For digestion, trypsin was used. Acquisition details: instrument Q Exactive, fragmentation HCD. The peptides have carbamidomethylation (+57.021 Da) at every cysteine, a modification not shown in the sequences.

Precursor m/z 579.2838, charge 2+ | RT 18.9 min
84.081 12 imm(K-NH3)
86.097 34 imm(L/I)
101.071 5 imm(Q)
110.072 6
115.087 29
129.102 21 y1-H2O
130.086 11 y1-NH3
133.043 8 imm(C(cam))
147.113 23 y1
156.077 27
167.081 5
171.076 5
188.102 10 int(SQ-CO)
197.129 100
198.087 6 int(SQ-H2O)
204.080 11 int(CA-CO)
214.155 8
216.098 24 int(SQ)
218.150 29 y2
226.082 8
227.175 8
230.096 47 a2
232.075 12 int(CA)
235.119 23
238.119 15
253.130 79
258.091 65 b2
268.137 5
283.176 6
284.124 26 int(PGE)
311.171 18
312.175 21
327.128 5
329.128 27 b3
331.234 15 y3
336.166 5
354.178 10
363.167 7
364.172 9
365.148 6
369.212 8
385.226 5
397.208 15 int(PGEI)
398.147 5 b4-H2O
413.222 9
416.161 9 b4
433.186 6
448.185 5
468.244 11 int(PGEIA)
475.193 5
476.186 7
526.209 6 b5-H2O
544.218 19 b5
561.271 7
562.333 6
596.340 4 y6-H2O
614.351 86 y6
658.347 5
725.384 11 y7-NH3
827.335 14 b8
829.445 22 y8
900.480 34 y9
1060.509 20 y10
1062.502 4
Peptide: PCASQPGEIAK
Confidence in the match: 99%
PTMs: only the fixed ones; Precursor mass error: -1.4 ppm; Bonds covered: 8 of 10; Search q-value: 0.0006